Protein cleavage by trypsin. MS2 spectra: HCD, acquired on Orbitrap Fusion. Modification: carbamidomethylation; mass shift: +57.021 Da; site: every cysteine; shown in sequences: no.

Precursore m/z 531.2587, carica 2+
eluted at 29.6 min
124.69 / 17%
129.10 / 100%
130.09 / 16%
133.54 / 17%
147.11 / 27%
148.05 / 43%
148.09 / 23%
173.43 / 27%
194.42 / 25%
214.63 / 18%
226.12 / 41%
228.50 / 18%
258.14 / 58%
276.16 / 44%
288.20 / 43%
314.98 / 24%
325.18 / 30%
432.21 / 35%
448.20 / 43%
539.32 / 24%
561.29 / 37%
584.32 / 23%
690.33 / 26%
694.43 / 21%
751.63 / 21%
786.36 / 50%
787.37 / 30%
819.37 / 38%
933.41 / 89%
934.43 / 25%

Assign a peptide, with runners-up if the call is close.
KNEELGDEK
Estimated confidence: 0.99

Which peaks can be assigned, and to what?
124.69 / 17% unassigned
129.10 / 100% y(1)-H2O+
130.09 / 16% y(1)-NH3+
133.54 / 17% unassigned
147.11 / 27% y(1)+
148.05 / 43% unassigned
148.09 / 23% unassigned
173.43 / 27% unassigned
194.42 / 25% unassigned
214.63 / 18% unassigned
226.12 / 41% b(2)-NH3+
228.50 / 18% unassigned
258.14 / 58% y(2)-H2O+
276.16 / 44% y(2)+
288.20 / 43% unassigned
314.98 / 24% unassigned
325.18 / 30% unassigned
432.21 / 35% unassigned
448.20 / 43% y(4)+
539.32 / 24% unassigned
561.29 / 37% y(5)+
584.32 / 23% unassigned
690.33 / 26% y(6)+
694.43 / 21% unassigned
751.63 / 21% unassigned
786.36 / 50% b(7)+
787.37 / 30% unassigned
819.37 / 38% y(7)+
933.41 / 89% y(8)+
934.43 / 25% unassigned

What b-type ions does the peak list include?
b7.

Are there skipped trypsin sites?
After K1; 1 in total.

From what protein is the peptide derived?
Leucine-rich repeat and calponin homology domain-containing protein 2 (LRCH2, Q5VUJ6), residues 443 to 451.